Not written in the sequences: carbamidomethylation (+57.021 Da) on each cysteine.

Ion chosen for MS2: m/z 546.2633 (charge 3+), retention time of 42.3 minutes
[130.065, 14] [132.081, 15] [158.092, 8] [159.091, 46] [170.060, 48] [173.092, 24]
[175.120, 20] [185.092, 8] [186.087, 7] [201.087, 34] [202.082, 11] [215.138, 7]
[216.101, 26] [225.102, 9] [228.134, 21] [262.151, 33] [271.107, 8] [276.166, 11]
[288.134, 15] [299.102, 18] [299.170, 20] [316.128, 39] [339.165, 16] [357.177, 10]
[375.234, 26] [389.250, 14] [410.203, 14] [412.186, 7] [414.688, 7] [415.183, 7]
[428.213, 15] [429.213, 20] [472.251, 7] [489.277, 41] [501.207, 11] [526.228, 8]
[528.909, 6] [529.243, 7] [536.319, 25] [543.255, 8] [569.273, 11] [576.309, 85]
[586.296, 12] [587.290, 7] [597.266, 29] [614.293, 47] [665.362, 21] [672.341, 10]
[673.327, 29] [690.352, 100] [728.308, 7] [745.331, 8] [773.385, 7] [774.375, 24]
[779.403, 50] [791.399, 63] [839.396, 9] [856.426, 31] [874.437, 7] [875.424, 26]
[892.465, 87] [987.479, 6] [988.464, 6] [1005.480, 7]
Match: WELNAMTTNSNISR (99%)
Mods: none; Molecular formula: C68H109N21O24S; Error: +0.3 ppm; Share of listed intensity explained: 60%; Cleavages seen: 12 of 13; Species: Homo sapiens; Precursor neutral mass: 1635.768 Da; Residues the ladder does not order: W1-E2
What each peak is: y1-NH3+ at 158.092 | imm(W) at 159.091 | y1+ at 175.120 | int NA at 186.087 | int NS at 202.082 | int LN at 228.134 | y2+ at 262.151 | a2+ at 288.134 | int LNA at 299.170 | b2+ at 316.128 | int ELN-H2O at 339.165 | int ELN at 357.177 | y3+ at 375.234 | int ELNA at 428.213 | b3+ at 429.213 | y4-NH3+ at 472.251 | y4+ at 489.277 | b4-NH3+ at 526.228 | b4+ at 543.255 | y5+ at 576.309 | a5+ at 586.296 | b5-NH3+ at 597.266 | b5+ at 614.293 | y6-H2O+ at 672.341 | y6-NH3+ at 673.327 | y6+ at 690.352 | b6-NH3+ at 728.308 | b6+ at 745.331 | y7-H2O+ at 773.385 | y7-NH3+ at 774.375 | y7+ at 791.399 | y8-H2O+ at 874.437 | y8-NH3+ at 875.424 | y9-H2O+ at 1005.480

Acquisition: The sample analysed here came from Homo sapiens. The enzyme used for digestion was trypsin. The fragmentation method was HCD.